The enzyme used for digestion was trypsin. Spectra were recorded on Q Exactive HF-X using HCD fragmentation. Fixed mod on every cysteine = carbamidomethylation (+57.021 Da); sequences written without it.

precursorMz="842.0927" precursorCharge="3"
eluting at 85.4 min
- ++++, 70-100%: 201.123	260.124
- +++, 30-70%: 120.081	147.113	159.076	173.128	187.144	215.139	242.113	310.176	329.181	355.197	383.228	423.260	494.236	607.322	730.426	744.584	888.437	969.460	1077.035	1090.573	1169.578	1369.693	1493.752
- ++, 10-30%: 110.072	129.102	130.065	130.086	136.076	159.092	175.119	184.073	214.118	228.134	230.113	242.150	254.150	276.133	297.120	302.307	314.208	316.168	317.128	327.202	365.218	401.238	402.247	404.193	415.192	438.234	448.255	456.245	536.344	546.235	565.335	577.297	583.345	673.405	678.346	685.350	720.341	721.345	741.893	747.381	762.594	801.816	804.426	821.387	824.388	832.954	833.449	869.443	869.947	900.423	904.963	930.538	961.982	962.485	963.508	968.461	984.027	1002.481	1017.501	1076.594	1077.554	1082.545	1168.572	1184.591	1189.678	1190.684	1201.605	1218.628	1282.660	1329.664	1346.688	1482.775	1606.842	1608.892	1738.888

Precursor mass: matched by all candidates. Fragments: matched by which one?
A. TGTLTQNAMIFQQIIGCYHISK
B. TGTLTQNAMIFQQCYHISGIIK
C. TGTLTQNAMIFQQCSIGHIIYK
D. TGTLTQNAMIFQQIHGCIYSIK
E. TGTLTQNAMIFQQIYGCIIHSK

C, i.e. TGTLTQNAMIFQQCSIGHIIYK.

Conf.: very strong, 99%
Assigned peaks:
110.072  imm. H
120.081  imm. F
129.102  y1-H2O
130.086  y1-NH3
136.076  imm. Y
147.113  y1
159.076  b2
242.113  b3-H2O
260.124  b3
310.176  y2
316.168  internal AMI
317.128  internal NAM
355.197  b4-H2O
404.193  internal FQQ
415.192  internal TQNA
423.260  y3
456.245  b5-H2O
536.344  y4
673.405  y5
730.426  y6
747.381  y12^2+
869.443  y14^2+
869.947  y14^2+ 13C
900.423  b9-H2O
904.963  y15^2+
930.538  y8
961.982  y16^2+
962.485  y16^2+ 13C
1017.501  y17-NH3^2+
1090.573  y9
1201.605  y10-NH3
1218.628  y10
1329.664  y11-NH3
1346.688  y11
1493.752  y12
1606.842  y13